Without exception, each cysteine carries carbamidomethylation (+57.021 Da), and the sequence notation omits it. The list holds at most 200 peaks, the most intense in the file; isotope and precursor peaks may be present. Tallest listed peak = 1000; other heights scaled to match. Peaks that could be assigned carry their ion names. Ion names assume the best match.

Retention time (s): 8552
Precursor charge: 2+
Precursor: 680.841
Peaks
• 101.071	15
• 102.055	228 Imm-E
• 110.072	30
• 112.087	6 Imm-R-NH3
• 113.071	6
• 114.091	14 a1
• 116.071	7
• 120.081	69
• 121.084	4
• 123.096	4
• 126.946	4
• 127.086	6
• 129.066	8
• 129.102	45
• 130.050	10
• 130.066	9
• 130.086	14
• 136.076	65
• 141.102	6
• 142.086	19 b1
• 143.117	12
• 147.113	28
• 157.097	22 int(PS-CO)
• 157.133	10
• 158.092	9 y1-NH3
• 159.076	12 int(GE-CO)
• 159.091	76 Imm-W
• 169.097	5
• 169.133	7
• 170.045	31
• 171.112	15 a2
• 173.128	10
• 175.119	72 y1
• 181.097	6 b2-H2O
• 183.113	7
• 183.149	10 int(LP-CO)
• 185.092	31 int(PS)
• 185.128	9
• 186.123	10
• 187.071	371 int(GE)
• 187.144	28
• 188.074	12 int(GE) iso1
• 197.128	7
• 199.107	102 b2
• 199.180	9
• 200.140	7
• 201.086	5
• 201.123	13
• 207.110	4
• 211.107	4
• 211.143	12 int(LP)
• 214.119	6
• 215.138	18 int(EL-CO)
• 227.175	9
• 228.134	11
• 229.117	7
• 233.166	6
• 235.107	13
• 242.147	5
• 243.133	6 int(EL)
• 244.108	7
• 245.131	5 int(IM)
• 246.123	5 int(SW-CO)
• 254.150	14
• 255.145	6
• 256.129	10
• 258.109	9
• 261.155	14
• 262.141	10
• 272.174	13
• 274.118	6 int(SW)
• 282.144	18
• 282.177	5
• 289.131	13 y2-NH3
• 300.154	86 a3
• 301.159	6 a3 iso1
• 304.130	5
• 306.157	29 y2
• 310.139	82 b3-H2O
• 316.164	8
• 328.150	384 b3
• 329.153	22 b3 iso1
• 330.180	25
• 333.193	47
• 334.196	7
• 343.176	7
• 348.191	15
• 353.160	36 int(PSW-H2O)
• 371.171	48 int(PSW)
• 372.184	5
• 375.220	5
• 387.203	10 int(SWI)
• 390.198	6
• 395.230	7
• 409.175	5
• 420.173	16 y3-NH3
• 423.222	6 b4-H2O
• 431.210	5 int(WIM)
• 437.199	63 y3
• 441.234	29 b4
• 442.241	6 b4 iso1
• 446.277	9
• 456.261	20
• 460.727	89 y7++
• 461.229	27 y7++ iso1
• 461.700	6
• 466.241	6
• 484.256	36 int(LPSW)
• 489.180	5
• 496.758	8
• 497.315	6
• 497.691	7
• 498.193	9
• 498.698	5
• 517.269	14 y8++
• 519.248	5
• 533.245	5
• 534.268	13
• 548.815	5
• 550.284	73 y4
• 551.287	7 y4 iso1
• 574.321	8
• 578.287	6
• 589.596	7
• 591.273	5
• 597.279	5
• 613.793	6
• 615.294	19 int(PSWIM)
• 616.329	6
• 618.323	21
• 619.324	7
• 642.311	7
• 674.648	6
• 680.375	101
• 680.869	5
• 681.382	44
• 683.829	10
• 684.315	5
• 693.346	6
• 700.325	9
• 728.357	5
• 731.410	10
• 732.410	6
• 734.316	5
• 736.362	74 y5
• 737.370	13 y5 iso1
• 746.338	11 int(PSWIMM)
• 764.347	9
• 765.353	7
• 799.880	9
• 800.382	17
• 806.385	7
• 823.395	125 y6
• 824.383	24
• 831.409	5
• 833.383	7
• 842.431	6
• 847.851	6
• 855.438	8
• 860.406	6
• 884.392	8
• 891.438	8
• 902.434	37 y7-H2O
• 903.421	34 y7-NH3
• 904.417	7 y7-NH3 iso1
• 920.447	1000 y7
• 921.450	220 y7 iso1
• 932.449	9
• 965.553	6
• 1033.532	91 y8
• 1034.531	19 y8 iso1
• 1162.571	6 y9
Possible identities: {"(fo)-LGELPSWIMMR": 0.85}
Calculated monoisotopic mass: 1359.6679 Da
Explained intensity: 74%
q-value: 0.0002
From protein: ATP synthase F(0) complex subunit f, mitochondrial (Atp5mf, P56135)
Species: Mus musculus
Residues the ladder does not order: none

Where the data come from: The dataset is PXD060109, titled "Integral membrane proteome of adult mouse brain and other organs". The sample comes from Mus musculus. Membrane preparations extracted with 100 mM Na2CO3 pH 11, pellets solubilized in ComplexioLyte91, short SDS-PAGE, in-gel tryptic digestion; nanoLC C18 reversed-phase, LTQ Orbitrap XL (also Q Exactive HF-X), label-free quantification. The sample: genotype: wild type; material: skeletal muscle; extract: integral membrane fraction (carbonate-extracted); time: adult. Enzyme used for proteolysis: trypsin.